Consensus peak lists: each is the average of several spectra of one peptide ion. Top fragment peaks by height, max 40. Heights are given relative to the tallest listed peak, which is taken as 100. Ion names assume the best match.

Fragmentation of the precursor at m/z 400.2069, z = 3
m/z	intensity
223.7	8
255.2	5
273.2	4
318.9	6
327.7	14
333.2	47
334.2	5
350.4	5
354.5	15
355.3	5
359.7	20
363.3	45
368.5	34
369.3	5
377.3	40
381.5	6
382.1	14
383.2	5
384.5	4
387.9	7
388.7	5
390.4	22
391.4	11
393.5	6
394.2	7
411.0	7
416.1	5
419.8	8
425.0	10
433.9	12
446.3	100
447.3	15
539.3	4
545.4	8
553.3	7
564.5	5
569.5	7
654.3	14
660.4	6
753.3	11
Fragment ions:
y3+ +GEK 333.2
y4+ +L 446.3
y4++ 223.7
y5+ +V 545.4
y5++ 273.2
y6+ +D 660.4
y10++ 564.5
b5+ 539.3
b6+ +D 654.3
b6++ 327.7
b7+ +V 753.3
b7++ 377.3
b8++ +L 433.9
b8-H2O++ 425.0
y4+ isotope 447.3
Match: ATHTQDVLGEK
Match confidence: very strong
Mods: none
Explained intensity: 53%
Source protein: Small ribosomal subunit protein uS3 (rps3, O60128)
Residues: 54-64
Taxon: Schizosaccharomyces pombe

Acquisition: Source organism: Schizosaccharomyces pombe. Fragmented by CID. Fragments were measured at unit resolution, so match them within 0.5 m/z.